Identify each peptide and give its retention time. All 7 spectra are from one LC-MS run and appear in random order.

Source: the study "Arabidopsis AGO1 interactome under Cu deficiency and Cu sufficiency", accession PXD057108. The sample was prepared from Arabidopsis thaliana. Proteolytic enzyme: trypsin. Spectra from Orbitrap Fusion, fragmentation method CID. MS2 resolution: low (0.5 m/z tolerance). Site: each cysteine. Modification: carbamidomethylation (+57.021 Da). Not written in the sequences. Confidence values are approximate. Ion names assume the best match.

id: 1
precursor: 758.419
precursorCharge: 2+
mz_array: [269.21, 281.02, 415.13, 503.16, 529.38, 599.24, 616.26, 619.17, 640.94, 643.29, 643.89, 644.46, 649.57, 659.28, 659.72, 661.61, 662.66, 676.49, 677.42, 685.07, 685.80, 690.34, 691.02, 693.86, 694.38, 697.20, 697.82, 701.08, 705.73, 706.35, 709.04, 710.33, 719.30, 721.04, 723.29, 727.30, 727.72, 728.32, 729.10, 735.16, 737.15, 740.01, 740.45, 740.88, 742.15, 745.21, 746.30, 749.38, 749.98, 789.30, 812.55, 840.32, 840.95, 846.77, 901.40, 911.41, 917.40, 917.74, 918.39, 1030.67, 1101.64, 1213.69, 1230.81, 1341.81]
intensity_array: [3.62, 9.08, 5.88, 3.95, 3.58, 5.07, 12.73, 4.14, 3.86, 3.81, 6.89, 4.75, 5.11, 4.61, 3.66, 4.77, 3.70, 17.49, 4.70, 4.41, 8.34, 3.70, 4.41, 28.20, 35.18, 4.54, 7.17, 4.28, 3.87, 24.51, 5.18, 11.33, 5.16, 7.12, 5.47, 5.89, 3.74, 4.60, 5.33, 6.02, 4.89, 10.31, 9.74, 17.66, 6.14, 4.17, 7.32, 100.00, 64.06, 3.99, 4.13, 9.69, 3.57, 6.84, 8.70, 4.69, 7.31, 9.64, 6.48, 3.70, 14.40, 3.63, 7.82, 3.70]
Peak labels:
* 676.49 = y5
* 917.74 = y8 +GAL
* 1030.67 = y9 +L
* 1101.64 = y10 +A
* 1230.81 = y11 +E
* 616.26 = y11++
* 694.38 = y12++ +R
* 415.13 = b3 +ERE
* 599.24 = b5 +AL
* 727.30 = b7 +GA
* 840.32 = b8 +L
* 1341.81 = b12
* 269.21 = b2-NH3
* 710.33 = b7-NH3
* 812.55 = a8
* 749.38 = p-H2O++
* 677.42 = y5 iso1
Ranked matches:
#1 EREALGALPLYQR	secure
RT (min): 46.7

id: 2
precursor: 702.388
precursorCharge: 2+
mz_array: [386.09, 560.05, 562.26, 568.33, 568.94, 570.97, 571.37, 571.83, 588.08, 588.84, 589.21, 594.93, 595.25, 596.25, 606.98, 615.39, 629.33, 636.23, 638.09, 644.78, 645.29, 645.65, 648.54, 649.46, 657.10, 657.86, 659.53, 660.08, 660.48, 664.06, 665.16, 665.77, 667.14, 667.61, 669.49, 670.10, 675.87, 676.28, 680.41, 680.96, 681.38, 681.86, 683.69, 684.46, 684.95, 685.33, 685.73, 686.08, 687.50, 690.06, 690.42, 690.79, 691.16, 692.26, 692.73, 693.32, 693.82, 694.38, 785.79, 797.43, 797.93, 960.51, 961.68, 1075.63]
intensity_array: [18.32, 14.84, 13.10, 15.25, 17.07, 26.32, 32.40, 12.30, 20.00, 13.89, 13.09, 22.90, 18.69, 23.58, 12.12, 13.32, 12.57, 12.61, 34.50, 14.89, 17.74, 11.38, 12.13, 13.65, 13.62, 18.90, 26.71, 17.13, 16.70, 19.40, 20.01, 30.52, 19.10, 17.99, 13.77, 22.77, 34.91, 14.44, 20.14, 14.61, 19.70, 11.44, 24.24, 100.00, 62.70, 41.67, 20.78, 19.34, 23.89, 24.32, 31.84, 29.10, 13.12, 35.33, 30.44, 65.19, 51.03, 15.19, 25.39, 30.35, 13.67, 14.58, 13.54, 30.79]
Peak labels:
* 571.37 = y5
* 684.46 = y6 +L
* 797.43 = y7 +I
* 960.51 = y8 +Y
* 1075.63 = y9 +D
* 594.93 = y10++ +I
* 693.32 = p-H2O++
Ranked matches:
#1 SQIDYILGKNPR	secure
RT (min): 42.6

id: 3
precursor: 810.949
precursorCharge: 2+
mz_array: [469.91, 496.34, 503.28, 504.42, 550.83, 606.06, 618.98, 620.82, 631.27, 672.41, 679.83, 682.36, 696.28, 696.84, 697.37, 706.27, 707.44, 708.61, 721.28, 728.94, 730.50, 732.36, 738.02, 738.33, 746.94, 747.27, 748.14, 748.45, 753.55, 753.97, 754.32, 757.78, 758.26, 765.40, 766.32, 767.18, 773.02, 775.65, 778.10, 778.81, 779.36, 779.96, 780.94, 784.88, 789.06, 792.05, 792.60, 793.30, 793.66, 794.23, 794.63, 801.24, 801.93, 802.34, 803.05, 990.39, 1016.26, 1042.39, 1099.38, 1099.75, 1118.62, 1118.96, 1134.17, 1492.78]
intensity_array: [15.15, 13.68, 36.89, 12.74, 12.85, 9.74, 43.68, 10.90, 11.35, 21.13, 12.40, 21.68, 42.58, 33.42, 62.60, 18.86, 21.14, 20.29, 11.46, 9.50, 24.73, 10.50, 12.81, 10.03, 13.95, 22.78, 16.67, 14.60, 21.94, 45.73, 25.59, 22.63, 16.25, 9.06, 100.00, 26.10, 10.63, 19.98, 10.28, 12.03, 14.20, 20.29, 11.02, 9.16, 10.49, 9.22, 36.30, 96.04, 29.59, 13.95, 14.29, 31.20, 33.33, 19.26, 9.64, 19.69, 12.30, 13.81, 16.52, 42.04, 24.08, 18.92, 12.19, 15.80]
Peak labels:
* 503.28 = y4
* 631.27 = y5 +K
* 730.50 = y6 +V
* 1099.75 = y10
* 618.98 = y11++ +H
* 990.39 = b10
* 1118.62 = b11 +K
* 801.93 = p-H2O++
Ranked matches:
#1 VALTHGPTNVKPQMK	secure
RT (min): 29.6

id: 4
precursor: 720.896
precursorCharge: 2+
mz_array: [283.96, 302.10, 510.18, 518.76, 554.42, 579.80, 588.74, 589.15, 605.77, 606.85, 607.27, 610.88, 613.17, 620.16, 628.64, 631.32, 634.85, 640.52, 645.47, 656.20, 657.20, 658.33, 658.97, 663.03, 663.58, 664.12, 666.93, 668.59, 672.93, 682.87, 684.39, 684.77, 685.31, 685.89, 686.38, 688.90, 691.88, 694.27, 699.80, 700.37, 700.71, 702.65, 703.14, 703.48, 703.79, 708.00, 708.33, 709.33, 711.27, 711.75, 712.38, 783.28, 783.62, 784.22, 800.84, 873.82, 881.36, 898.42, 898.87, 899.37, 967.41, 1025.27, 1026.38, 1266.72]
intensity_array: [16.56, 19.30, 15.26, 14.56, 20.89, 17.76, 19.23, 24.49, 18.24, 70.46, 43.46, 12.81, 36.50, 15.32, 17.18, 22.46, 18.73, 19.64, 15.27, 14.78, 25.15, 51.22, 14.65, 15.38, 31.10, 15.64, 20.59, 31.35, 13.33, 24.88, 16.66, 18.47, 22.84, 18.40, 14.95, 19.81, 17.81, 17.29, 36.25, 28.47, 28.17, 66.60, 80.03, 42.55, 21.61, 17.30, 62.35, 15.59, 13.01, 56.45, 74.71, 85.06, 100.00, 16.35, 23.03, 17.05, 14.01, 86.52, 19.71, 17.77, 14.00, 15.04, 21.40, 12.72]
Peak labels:
* 783.62 = y7
* 898.42 = y8 +D
* 1026.38 = y9 +K
* 634.85 = y11++ +EL
* 685.31 = y12++ +T
* 302.10 = b3 +ATE
* 658.33 = b6 +LKD
* 1266.72 = b12
* 283.96 = b3-H2O
* 711.75 = p-H2O++
Ranked matches:
#1 ATELKDPNGQVLR	secure
RT (min): 32.2

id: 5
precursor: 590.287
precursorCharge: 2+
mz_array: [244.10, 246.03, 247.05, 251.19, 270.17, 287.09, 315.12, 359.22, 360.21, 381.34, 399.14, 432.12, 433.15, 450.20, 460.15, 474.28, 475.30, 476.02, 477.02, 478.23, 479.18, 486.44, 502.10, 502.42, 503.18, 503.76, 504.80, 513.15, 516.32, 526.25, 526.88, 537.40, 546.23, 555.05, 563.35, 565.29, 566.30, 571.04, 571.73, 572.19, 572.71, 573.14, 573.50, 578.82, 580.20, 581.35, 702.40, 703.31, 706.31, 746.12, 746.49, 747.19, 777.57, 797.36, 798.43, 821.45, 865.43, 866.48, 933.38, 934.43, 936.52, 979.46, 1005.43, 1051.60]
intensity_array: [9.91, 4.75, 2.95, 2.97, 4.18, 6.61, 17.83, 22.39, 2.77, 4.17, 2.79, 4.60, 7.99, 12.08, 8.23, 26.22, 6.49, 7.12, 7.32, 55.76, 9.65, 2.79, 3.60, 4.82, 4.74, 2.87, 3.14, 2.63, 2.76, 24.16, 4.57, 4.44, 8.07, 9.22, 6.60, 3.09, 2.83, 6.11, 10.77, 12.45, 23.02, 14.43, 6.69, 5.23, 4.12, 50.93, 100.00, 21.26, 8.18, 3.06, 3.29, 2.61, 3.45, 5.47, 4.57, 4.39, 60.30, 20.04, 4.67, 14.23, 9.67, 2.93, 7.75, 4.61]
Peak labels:
* 246.03 = y2 +AR
* 359.22 = y3 +I
* 474.28 = y4 +D
* 702.40 = y6 +ID
* 865.43 = y7 +Y
* 936.52 = y8 +A
* 1051.60 = y9 +D
* 526.25 = y9++
* 244.10 = b3 +GAD
* 315.12 = b4 +A
* 478.23 = b5 +Y
* 706.31 = b7 +ID
* 821.45 = b8 +D
* 934.43 = b9 +I
* 1005.43 = b10 +A
* 572.19 = y5-NH3
* 460.15 = b5-H2O
* 287.09 = a4
* 450.20 = a5
* 581.35 = p-H2O++
* 360.21 = y3 iso1
* 475.30 = y4 iso1
* 479.18 = b5 iso1
* 703.31 = y6 iso1
* 866.48 = y7 iso1
Ranked matches:
#1 GADAYIDDIAR	secure
RT (min): 48.2

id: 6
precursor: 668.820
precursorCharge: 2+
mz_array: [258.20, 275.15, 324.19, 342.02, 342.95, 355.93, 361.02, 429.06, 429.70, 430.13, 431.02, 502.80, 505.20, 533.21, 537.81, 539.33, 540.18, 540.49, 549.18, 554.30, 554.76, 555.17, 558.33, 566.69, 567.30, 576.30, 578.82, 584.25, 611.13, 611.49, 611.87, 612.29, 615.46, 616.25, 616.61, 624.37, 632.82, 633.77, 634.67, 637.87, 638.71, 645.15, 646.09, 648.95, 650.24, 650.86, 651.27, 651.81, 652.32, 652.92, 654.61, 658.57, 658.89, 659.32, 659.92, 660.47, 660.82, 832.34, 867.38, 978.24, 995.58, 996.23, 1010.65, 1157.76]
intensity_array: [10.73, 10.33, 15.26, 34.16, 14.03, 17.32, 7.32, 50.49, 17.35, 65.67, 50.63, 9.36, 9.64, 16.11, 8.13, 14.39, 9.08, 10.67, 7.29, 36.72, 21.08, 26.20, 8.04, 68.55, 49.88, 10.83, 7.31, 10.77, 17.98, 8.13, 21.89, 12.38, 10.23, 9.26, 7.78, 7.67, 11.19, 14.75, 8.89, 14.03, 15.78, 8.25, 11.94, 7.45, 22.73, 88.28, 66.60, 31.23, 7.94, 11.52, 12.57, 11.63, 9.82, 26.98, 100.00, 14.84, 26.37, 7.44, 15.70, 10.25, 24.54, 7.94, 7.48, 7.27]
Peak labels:
* 275.15 = y2 +QK
* 505.20 = y4 +TE
* 867.38 = y7 +NTF
* 995.58 = y8 +Q
* 566.69 = y9++ +H
* 342.02 = b3 +GFH
* 584.25 = b5 +QN
* 832.34 = b7 +TF
* 258.20 = y2-NH3
* 324.19 = b3-H2O
* 659.92 = p-H2O++
Ranked matches:
#1 GFHQNTFTEQK	secure
RT (min): 28.0

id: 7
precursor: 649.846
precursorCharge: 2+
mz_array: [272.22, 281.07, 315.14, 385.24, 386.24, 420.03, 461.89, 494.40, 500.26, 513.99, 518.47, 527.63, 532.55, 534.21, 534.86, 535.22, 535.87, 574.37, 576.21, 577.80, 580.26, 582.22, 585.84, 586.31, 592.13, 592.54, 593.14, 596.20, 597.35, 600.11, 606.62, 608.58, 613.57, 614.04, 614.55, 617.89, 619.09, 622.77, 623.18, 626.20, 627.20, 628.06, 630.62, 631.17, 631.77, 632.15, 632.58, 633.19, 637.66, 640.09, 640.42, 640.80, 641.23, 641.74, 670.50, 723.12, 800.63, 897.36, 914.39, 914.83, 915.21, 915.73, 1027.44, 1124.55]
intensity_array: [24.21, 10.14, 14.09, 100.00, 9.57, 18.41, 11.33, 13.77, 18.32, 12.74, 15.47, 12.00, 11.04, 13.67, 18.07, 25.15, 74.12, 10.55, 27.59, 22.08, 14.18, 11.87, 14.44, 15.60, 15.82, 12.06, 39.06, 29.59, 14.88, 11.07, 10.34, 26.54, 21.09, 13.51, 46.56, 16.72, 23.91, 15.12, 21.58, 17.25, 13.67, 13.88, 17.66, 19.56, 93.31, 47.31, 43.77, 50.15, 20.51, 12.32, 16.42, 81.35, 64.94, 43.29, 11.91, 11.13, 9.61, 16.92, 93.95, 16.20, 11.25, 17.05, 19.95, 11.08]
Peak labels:
* 385.24 = y3 +IPR
* 500.26 = y4 +D
* 315.14 = y5++ +E
* 670.50 = b6
* 914.39 = b8 +ED
* 1124.55 = b10 +IP
* 897.36 = b8-NH3
* 272.22 = y2 or b2
* 1027.44 = y9 or b9
* 640.80 = p-H2O++
Ranked matches:
#1 RDNGVKEDIPR	secure
RT (min): 25.0